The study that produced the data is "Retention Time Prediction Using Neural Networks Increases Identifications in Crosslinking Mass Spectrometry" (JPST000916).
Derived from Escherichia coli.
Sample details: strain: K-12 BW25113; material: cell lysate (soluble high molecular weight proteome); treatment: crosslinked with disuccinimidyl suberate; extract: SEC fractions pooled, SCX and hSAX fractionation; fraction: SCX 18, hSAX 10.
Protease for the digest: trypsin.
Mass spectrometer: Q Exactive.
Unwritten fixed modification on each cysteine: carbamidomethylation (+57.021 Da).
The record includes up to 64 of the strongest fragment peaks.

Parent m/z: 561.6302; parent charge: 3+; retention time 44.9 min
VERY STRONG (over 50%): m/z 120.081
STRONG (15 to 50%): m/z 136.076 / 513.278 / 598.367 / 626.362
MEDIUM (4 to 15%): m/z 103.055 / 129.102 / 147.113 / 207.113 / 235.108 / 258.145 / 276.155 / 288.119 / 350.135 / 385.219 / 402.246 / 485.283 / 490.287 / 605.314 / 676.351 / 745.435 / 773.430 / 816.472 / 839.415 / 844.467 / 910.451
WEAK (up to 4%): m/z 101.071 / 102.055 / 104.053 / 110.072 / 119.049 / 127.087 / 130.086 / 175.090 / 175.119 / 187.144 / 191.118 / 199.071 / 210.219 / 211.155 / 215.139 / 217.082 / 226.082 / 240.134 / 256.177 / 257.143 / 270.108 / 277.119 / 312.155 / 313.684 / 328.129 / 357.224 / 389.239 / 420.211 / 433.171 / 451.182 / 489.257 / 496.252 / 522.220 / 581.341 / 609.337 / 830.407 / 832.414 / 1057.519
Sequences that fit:
1. RVEQLFAYADTIEK (almost certain, 99%)
Mods: none
Taxon: Escherichia coli
Precursor neutral mass: 1681.869 Da
Stretches of unproven order: R1-V2
Ion assignments:
101.071 immonium Q
102.055 immonium E
120.081 b2-NH3(2+)
129.102 y1-H2O
130.086 y1-NH3
136.076 immonium Y
147.113 y1
187.144 int. TI-CO
199.071 int. DT-H2O
207.113 int. AY-CO
215.139 int. TI
217.082 int. DT
235.108 int. AY
256.177 b2
257.143 b4(2+)
258.145 y2-H2O
270.108 int. ADT-H2O
276.155 y2
288.119 int. ADT
313.684 b5(2+)
350.135 int. YAD
357.224 a3
385.219 b3
389.239 y3
420.211 y7(2+)
451.182 int. YADT
485.283 a4
490.287 y4
496.252 b4-NH3
513.278 b4
598.367 a5
605.314 y5
609.337 b5-NH3
626.362 b5
676.351 y6
745.435 a6
773.430 b6
816.472 a7
839.415 y7
844.467 b7
910.451 y8
1057.519 y9